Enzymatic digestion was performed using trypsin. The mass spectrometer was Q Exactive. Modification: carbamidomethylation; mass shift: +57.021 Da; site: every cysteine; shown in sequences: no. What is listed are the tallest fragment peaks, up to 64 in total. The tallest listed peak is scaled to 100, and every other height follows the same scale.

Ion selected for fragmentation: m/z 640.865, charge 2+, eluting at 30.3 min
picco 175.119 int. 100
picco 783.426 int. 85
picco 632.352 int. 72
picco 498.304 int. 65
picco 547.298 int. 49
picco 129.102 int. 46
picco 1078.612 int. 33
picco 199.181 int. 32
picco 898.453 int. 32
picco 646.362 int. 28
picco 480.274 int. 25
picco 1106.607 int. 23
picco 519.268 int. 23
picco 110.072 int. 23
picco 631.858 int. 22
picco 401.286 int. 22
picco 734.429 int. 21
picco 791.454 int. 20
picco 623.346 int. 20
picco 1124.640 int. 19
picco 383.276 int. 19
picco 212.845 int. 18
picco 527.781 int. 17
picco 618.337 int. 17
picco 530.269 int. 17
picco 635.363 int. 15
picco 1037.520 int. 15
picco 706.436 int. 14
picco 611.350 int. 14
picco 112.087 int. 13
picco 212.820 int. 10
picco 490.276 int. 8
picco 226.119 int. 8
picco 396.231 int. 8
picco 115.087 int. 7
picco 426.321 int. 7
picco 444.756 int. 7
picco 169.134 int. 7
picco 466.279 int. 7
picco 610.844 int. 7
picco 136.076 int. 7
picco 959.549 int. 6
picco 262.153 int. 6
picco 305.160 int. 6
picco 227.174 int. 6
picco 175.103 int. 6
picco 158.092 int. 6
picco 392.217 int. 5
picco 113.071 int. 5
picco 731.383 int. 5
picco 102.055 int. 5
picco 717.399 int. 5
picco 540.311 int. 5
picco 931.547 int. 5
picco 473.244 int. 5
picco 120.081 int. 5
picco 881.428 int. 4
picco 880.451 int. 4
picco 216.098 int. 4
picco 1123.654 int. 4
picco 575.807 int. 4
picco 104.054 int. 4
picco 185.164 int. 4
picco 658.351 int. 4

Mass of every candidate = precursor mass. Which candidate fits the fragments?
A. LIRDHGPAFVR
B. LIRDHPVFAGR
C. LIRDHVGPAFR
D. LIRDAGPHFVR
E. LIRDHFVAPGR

Choose C, LIRDHVGPAFR. Matches among the b and y ions: 11 for A, 11 for B, 19 for C, 9 for D and 11 for E.

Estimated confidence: 99%
Assignments:
110.072	immonium H
112.087	immonium R-NH3
120.081	immonium F
158.092	y(1)-NH3
175.119	y(1)
199.181	a(2)
226.119	int. GPA
227.174	b(2)
305.160	y(2)-NH3
383.276	b(3)
392.217	y(7)²⁺
396.231	b(7)²⁺
444.756	b(8)²⁺
480.274	b(9)²⁺
490.276	y(4)
498.304	b(4)
519.268	y(9)-NH3²⁺
527.781	y(9)²⁺
530.269	y(5)-NH3
547.298	y(5)
575.807	y(10)-NH3²⁺
618.337	b(5)-NH3
631.858	p-H2O²⁺
632.352	p-NH3²⁺
635.363	b(5)
646.362	y(6)
706.436	a(6)
717.399	b(6)-NH3
734.429	b(6)
783.426	y(7)
791.454	b(7)
880.451	y(8)-H2O
881.428	y(8)-NH3
898.453	y(8)
931.547	a(9)
959.549	b(9)
1037.520	y(9)-NH3
1078.612	a(10)
1106.607	b(10)